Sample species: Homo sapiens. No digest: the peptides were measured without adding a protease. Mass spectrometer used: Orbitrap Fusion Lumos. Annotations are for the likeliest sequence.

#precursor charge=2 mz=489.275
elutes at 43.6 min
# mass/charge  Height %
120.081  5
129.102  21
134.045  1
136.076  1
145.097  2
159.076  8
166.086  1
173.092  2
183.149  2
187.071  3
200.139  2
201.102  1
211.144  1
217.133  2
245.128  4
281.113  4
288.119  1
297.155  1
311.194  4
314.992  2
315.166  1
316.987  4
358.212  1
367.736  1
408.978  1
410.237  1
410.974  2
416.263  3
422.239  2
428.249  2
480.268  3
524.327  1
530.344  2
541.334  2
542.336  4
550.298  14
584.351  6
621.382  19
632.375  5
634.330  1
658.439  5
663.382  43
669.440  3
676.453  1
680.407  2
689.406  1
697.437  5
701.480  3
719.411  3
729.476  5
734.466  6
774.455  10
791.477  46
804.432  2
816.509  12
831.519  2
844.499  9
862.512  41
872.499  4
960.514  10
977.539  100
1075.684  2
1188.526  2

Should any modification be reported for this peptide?
No modification to report.

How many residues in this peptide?
8 residues in total.

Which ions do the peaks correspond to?
Imm-F = 120.081; y1 = 134.045; a2 = 159.076; b2 = 187.071; int AK = 200.139; y2 = 281.113; b3-H2O = 297.155; b3 = 315.166; b4-H2O = 410.237; b4 = 428.249; p-H2O 2+ = 480.268; int IRIF = 530.344; y4 = 550.298; b5 = 584.351; y5 = 663.382; a6 = 669.440; b6-NH3 = 680.407; b6 = 697.437; y6-NH3 = 774.455; y6 = 791.477; a7 = 816.509; b7 = 844.499; y7 = 862.512; p = 977.539

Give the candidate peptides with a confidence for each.
DAKIRIFD - 99%

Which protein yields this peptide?
Ribosomal protein uL16-like (RPL10L, Q96L21), residues 28 to 35 (shared; other genes: 1).